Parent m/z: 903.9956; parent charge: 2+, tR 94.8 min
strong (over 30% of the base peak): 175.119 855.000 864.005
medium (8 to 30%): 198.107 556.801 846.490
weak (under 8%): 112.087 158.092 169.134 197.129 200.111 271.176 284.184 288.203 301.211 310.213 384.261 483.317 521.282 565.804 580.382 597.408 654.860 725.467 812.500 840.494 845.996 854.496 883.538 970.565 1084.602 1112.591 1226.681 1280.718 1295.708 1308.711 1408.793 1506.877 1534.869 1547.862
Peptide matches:
#1 [+144.1021]-RLS[+79.9663]QQSASGAPVLLR, 90%
Modified residues: an iTRAQ 4-plex tag on the N-terminus and phosphorylation on S3
Molecular formula: C71[13C]3H132N24[15N]O25P
Error: +7.3 ppm
Share of listed intensity explained: 68%
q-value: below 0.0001
From protein: Persulfide dioxygenase ETHE1, mitochondrial (Ethe1, Q9DCM0)
Species: Mus musculus
Neutral mass: 1805.977 Da
Order not fixed by the main ion series: L2-S3, G9-A10, P11-L13
Fragment ions: y1 +R = 175.119, y2 +L = 288.203, y5 +PVL = 597.408, y7 +GA = 725.467, y8 +S = 812.500, y9 +A = 883.538, y10 +S = 970.565, y12 +QQ = 1226.681, b1 +[+144.1021]-R = 301.211, y1-NH3 = 158.092, y2-NH3 = 271.176, y3-NH3 = 384.261, y5-NH3 = 580.382, y13-H3PO4 = 1295.708, y14-H3PO4 = 1408.793, b3-H3PO4 = 483.317, b9-H3PO4(2+) = 521.282, b10-H3PO4 = 1112.591, b10-H3PO4(2+) = 556.801, b12-H3PO4 = 1308.711, b12-H3PO4(2+) = 654.860, parent-H3PO4(2+) = 855.000, internal PV-CO = 169.134, internal PV = 197.129, internal PVL = 310.213, R-NH3 immonium = 112.087

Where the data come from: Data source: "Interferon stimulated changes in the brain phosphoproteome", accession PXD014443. The biological source of the sample is Mus musculus. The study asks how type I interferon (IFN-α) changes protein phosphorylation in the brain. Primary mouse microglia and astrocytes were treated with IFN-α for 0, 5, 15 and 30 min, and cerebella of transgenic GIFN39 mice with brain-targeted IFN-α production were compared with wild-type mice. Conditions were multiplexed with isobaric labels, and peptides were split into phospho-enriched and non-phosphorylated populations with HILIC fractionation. Urea/thiourea lysis, reduction/alkylation, trypsin digestion, 4-plex iTRAQ labelling, phosphopeptide enrichment into single, multi and non-phosphorylated pools, offline HILIC fractionation (10 fractions), DDA on Q Exactive Plus. Sample conditions: material: primary astrocytes; extract: singly phosphorylated peptides; fraction: 2. The enzyme used for digestion was trypsin.